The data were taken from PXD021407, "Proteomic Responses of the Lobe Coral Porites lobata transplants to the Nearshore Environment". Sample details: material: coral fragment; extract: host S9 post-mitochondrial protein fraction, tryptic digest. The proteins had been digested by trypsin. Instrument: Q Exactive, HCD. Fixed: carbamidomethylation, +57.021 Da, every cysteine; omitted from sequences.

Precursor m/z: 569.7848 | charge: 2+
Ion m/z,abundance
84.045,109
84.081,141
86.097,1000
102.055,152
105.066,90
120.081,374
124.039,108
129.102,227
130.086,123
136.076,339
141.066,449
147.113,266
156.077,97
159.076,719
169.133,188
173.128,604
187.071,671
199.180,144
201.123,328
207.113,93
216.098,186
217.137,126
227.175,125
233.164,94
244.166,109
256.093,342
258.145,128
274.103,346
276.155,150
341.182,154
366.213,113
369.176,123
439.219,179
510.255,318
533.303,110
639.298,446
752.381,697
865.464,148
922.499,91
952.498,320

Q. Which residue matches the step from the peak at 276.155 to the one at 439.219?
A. The step is 163.064; tyrosine (Y) has residue mass 163.063 and matches it.

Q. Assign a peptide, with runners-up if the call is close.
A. GESLLEAYEK [very high]

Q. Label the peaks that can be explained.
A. imm. E-H2O 84.045, imm. K-NH3 84.081, imm. L/I 86.097, imm. E 102.055, y1-H2O+ 129.102, y1-NH3+ 130.086, imm. Y 136.076, y1+ 147.113, a2+ 159.076, SL-CO internal 173.128, b2+ 187.071, LL-CO internal 199.180, SL internal 201.123, LL internal 227.175, b3-H2O+ 256.093, y2-H2O+ 258.145, b3+ 274.103, y2+ 276.155, b4-H2O+ 369.176, y3+ 439.219, y4+ 510.255, y5+ 639.298, y6+ 752.381, y7+ 865.464, y8+ 952.498

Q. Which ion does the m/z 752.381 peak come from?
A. At m/z 752.381: y6+, corresponding to the last 6 residues (LEAYEK), charge 1+.

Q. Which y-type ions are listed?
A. y1, y2, y3, y4, y5, y6, y7 and y8.

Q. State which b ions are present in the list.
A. b2 and b3.